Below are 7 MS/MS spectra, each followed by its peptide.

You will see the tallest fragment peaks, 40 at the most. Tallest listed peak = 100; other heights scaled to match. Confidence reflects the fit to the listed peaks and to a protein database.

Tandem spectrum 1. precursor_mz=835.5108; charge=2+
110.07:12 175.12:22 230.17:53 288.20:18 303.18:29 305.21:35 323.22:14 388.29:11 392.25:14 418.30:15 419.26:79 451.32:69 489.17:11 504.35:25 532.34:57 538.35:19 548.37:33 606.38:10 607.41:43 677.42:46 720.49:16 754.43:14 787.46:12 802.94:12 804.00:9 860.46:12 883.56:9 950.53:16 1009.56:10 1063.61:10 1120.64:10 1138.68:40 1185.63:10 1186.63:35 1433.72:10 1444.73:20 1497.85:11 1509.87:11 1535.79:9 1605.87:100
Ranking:
1. (tmtpro)-NLPGTYIGVK(tmtpro), 0.99
Modified residues: a TMTpro tag on the N-terminus and a TMTpro tag on K10; Formula: C65[13C]14H130N14[15N]4O20; Explained intensity: 43%; From protein: Interleukin-33 (Il33, Q8BVZ5); Organism: Mus musculus; Observed mass: 1669.007 Da; Residues the ladder does not order: P3-T5
Fragment matches: 419.26 = b1, 451.32 = y1, 532.34 = b2, 607.41 = y3, 1138.68 = y8, 305.21 = intact tag, 504.35 = a2, 720.49 = y4, 950.53 = b6, 787.46 = b5, 1120.64 = b8, 1063.61 = b7, 883.56 = y5

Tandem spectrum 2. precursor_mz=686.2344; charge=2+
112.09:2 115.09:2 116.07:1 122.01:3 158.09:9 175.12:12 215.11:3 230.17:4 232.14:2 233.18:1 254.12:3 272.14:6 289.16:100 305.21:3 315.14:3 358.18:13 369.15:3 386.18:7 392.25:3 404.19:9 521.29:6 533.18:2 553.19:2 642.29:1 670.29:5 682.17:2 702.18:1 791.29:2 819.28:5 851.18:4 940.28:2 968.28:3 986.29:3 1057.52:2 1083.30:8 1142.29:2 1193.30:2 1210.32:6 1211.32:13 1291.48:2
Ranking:
1. [+304.2071]-SEC[+45.9877]C[+45.9877]C[+45.9877]DGGR, 0.90
Observed mass: 1370.454 Da
Fragment matches: 289.16 = y3, 175.12 = y1, 404.19 = y4, 158.09 = y1-NH3, 1083.30 = b6, 386.18 = y4-H2O, 272.14 = y3-NH3, 521.29 = b2, 670.29 = b3, 819.28 = b4, 851.18 = y7, 392.25 = b1, 305.21 = intact tag, 215.11 = y2-NH3, 968.28 = b5, 791.29 = a4, 232.14 = y2, 112.09 = imm(R-NH3), 940.28 = a5, 553.19 = y5, 702.18 = y6, 642.29 = a3

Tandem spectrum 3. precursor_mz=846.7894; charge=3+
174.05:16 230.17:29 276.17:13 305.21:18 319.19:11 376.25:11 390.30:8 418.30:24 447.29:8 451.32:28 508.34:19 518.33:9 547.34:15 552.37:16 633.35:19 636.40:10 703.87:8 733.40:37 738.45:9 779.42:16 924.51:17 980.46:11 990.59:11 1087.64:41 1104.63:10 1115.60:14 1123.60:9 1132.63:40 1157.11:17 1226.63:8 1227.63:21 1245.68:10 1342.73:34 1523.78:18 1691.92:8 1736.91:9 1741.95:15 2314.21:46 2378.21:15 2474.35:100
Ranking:
1. (tmtpro)-LEADVSGRPPPTM(ox)EWTK(tmtpro), 0.90
Modified residues: a TMTpro tag on the N-terminus, oxidation on M13 and a TMTpro tag on K17; Formula: C100[13C]14H182N24[15N]4O34S; Explained intensity: 38%; From protein: Titin (Ttn, A2ASS6); Organism: Mus musculus; Observed mass: 2537.346 Da; Residues the ladder does not order: A3-D4, V5-R8, P9-E14
Fragment matches: 1132.63 = b8, 733.40 = b4, 1342.73 = y9-CH4SO, 451.32 = y1, 418.30 = b1, 305.21 = intact tag, 552.37 = y2, 547.34 = b2, 1741.95 = y13-CH4SO, 1115.60 = b8-NH3, 1245.68 = y8-CH4SO, 1104.63 = a8, 738.45 = y3, 1736.91 = b14-CH4SO, 703.87 = y9^2, 390.30 = a1

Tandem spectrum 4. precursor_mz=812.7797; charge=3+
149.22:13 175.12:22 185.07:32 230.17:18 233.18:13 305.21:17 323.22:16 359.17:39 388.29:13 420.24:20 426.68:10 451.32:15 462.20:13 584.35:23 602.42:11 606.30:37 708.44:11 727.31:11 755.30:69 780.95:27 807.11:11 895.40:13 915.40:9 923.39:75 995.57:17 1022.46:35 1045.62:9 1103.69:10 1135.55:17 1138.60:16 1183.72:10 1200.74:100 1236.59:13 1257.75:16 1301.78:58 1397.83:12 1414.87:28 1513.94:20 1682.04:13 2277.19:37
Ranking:
1. [+304.2071]-DGEC[+45.9877]PAVITPSK[+304.2071]PLAQR, 0.90
From protein: Choline transporter-like protein 2 (Slc44a2, Q8BY89); Organism: Mus musculus; Observed mass: 2435.317 Da
Fragment matches: 1200.74 = y8, 923.39 = b6, 755.30 = b4, 1301.78 = y9, 606.30 = b3, 1022.46 = b7, 1414.87 = y10, 584.35 = y5, 175.12 = y1, 1513.94 = y11, 420.24 = b1, 305.21 = intact tag, 1135.55 = b8, 1236.59 = b9, 1682.04 = y13, 895.40 = a6, 1397.83 = y10-NH3, 807.11 = precursor-NH3^3, 727.31 = a4, 1183.72 = y8-NH3, 1103.69 = y7

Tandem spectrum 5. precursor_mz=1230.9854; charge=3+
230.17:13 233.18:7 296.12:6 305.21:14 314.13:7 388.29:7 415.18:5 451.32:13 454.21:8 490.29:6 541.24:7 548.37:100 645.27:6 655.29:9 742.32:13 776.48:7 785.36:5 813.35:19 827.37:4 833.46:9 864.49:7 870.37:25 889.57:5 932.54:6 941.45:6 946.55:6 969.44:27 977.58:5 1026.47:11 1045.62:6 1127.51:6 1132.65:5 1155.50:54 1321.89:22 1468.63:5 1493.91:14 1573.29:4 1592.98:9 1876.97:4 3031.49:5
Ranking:
1. [+304.2071]-C[+45.9877]SNSAGVGEPSETTEVTVVGDK[+304.2071]LDIPK[+304.2071], 0.90
From protein: Myomesin-1 (Myom1, Q62234); Organism: Mus musculus; Observed mass: 3689.934 Da
Fragment matches: 548.37 = y2, 1155.50 = b9, 969.44 = b7, 870.37 = b6, 813.35 = b5, 1493.91 = y8, 305.21 = intact tag, 451.32 = y1, 742.32 = b4, 1026.47 = b8, 1592.98 = y9, 655.29 = b3, 454.21 = b1, 314.13 = EPS internal, 776.48 = y4, 541.24 = b2, 645.27 = PSETTE internal, 1127.51 = a9, 941.45 = a7, 296.12 = EPS-H2O internal, 1468.63 = b12, 785.36 = a5, 889.57 = y5, 415.18 = PSET internal

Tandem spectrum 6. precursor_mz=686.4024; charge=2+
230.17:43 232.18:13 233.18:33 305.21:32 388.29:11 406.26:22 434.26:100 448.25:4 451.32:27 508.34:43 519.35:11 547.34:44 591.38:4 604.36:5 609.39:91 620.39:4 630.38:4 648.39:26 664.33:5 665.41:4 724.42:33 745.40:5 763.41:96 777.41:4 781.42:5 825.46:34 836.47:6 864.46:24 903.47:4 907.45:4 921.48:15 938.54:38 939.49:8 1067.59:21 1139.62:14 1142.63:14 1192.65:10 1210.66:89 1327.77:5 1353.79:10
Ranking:
1. (tmtpro)-ELTDTGK(tmtpro), 0.99
Modified residues: a TMTpro tag on the N-terminus and a TMTpro tag on K7; Formula: C47[13C]14H104N10[15N]4O20; Explained intensity: 69%; Observed mass: 1370.790 Da; Residues the ladder does not order: none
Fragment matches: 434.26 = b1, 763.41 = b4, 609.39 = y3, 547.34 = b2, 508.34 = y2, 938.54 = y6, 825.46 = y5, 724.42 = y4, 305.21 = intact tag, 451.32 = y1, 648.39 = b3, 864.46 = b5, 406.26 = a1, 921.48 = b6, 519.35 = a2, 836.47 = a5, 745.40 = b4-H2O, 620.39 = a3, 903.47 = b6-H2O, 630.38 = b3-H2O, 591.38 = y3-H2O

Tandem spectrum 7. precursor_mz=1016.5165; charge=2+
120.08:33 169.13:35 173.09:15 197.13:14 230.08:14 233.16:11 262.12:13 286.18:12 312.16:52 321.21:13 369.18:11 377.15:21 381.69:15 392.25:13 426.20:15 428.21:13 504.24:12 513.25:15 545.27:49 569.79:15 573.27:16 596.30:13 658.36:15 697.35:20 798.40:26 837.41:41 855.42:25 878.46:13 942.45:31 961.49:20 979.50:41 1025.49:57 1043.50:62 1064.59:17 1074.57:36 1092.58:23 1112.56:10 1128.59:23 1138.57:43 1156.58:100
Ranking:
1. (tmtpro)-SGM(ox)TTGSTLPVDGGFLAT, 0.90
Modified residues: a TMTpro tag on the N-terminus and oxidation on M3; Formula: C81[13C]7H143N19[15N]2O31S; Explained intensity: 76%; From protein: L-xylulose reductase (Dcxr, Q91X52); Organism: Mus musculus; Observed mass: 2031.018 Da; Residues the ladder does not order: G2-M3, P10-T18
Fragment matches: 1156.58 = b9, 1043.50 = b8, 1025.49 = b8-H2O, 312.16 = PVD internal, 1138.57 = b9-H2O, 837.41 = b6-H2O, 979.50 = b8-CH4SO, 169.13 = PV-CO internal, 120.08 = imm(F), 942.45 = b7, 798.40 = b5, 855.42 = b6, 1092.58 = b9-CH4SO, 1128.59 = a9, 377.15 = DGGF internal, 697.35 = b4, 573.27 = PVDGGF internal, 426.20 = PVDGG internal, 173.09 = y2-H2O, 197.13 = PV internal, 230.08 = DGG internal, 878.46 = b7-CH4SO, 596.30 = b3, 392.25 = b1, 262.12 = GGF internal, 286.18 = y3-H2O, 369.18 = PVDG internal

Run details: Taxon: Mus musculus. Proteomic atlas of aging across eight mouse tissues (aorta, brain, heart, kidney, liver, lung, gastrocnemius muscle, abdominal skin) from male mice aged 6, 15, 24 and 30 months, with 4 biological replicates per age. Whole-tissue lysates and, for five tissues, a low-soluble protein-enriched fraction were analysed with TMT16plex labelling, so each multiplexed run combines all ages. Protease for the digest: trypsin. The measurements were made on Orbitrap Fusion Lumos.